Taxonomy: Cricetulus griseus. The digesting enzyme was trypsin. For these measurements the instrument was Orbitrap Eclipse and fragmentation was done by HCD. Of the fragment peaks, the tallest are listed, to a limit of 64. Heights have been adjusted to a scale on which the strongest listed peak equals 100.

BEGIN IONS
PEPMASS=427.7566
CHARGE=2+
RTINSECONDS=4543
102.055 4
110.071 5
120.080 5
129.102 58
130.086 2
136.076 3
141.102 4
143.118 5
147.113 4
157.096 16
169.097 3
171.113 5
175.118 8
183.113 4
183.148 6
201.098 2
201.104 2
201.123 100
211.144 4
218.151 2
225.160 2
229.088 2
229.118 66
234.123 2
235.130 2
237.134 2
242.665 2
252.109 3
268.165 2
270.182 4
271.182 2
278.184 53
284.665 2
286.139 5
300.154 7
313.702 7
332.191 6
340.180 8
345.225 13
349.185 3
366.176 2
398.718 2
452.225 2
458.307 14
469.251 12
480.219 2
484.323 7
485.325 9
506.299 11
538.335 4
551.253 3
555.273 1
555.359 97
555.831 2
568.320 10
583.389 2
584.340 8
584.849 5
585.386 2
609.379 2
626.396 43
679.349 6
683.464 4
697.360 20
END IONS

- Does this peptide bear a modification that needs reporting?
  None.

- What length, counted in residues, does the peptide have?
  It has 8 residues.

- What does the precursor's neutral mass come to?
  853.499 Da = 2 × (m/z − 1.00728).

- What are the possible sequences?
  DLAPLGIR (0.99)

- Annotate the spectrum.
  175.118 (y1) | 345.225 (y3) | 458.307 (y4) | 555.359 (y5) | 278.184 (y5²⁺) | 626.396 (y6) | 313.702 (y6²⁺) | 229.118 (b2) | 300.154 (b3) | 538.335 (y5-NH3) | 201.123 (a2) | 141.102 (int AP-CO) | 143.118 (int LG-CO) | 169.097 (int AP) | 171.113 (int LG) | 183.148 (int PL-CO) | 211.144 (int PL) | 268.165 (int PLG)

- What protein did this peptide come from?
  3-hydroxyacyl-CoA dehydrogenase type-2 (H671_xg20529, A0A061HXL9), residues 197 to 204; it is shared, with other genes numbering 1.

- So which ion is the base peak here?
  m/z 201.123 is identified as a2, representing the first 2 residues (DL), charge 1+, minus CO.